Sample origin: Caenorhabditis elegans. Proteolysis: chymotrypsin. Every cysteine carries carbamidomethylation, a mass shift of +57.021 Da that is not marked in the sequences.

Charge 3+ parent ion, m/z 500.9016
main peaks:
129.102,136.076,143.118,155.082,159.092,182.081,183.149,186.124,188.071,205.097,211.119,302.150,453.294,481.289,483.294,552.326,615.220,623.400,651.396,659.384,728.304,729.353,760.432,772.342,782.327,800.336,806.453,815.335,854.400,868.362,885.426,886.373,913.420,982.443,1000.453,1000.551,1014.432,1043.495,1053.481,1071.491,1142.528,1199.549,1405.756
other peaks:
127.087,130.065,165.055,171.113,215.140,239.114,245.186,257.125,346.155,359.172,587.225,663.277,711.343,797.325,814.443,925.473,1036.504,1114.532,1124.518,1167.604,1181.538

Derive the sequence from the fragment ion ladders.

The precursor sits at m/z 500.9016 with charge 3+, so the neutral mass is 1499.683 Da.

The y series goes from the C-terminus, and its starting value is water plus a proton (19.018):
y1 205.097: +186.079 = W
y2 302.150: +97.053 = P
y3 359.172: +57.022 = G
Remaining mass between the last y ion and MH+: 1141.52 = an open gap

b-ion series, N-terminus onward, starting at 1.007 (a proton):
b2 186.124: +185.117 = possibly G + K (order not shown)
b3 346.155: +160.031 = C(+57.02)
b(n) 663.277: +317.122 = possibly M + W (order not shown)
b(n) 800.336: +137.059 = H
b(n) 913.420: +113.084 = L/I
b(n) 1000.453: +87.033 = S
b(n) 1071.491: +71.038 = A
b(n) 1142.528: +71.037 = A
b(n) 1199.549: +57.021 = G
Interval from the last b ion to the full peptide (MH+ less H2O): 283.13 = possibly P + W (order not shown)

Sequence with mass gaps: <gap 185.117>C<gap 317.122>HLSAAGPW. Leu and Ile weigh the same, so both are written L.

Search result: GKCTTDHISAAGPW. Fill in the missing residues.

GK accounts for the 185.117 gap (calc. 185.116).
TTD accounts for the 317.122 gap (calc. 317.122).
The peptide's calculated mass is 1499.683 Da.

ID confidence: high, 99%
Annotated peaks:
127.087: internal GP-CO
155.082: internal GP
159.092: imm(W)
186.124: b2
205.097: y1
302.150: y2
346.155: b3
359.172: y3
663.277: b6
772.342: a7
782.327: b7-H2O
800.336: b7
885.426: a8
913.420: b8
982.443: b9-H2O
1000.453: b9
1043.495: a10
1053.481: b10-H2O
1071.491: b10
1114.532: a11
1124.518: b11-H2O
1142.528: b11
1181.538: b12-H2O
1199.549: b12